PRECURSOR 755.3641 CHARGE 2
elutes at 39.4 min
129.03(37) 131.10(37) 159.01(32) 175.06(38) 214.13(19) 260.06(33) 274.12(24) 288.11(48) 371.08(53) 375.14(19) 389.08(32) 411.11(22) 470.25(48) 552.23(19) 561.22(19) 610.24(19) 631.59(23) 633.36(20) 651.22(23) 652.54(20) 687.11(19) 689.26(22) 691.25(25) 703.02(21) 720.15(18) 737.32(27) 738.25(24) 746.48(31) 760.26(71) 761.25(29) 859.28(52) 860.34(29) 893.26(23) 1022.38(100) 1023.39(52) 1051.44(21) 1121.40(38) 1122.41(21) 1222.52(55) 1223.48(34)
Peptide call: [+57.0215]-TETVYVAQADAER
How sure: low
Alternative assignments: TE[+57.0215]TVYVAQADAER (very low)
The doubt is over which residue is modified.
Annotation (first sequence):
129.03(37)(?) 131.10(37)(a1) 159.01(32)(b1) 175.06(38)(y1) 214.13(19)(?) 260.06(33)(a2) 274.12(24)(?) 288.11(48)(b2) 371.08(53)(b3-H2O) 375.14(19)(y3) 389.08(32)(b3) 411.11(22)(?) 470.25(48)(?) 552.23(19)(y10-H2O²⁺) 561.22(19)(y5) 610.24(19)(?) 631.59(23)(?) 633.36(20)(?) 651.22(23)(b5) 652.54(20)(?) 687.11(19)(?) 689.26(22)(y6) 691.25(25)(?) 703.02(21)(?) 720.15(18)(?) 737.32(27)(?) 738.25(24)(?) 746.48(31)(parent-H2O²⁺) 760.26(71)(y7) 761.25(29)(y7 13C) 859.28(52)(y8) 860.34(29)(y8 13C) 893.26(23)(?) 1022.38(100)(y9) 1023.39(52)(y9 13C) 1051.44(21)(?) 1121.40(38)(y10) 1122.41(21)(y10 13C) 1222.52(55)(y11) 1223.48(34)(y11 13C)

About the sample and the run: Species of origin: Exaiptasia diaphana. Conditions of this sample: material: host tissue fraction (symbionts removed). Digestion of the proteins employed trypsin. Instrument: Orbitrap Fusion Lumos; fragmentation: HCD. Fragment m/z values are accurate only to about 0.5.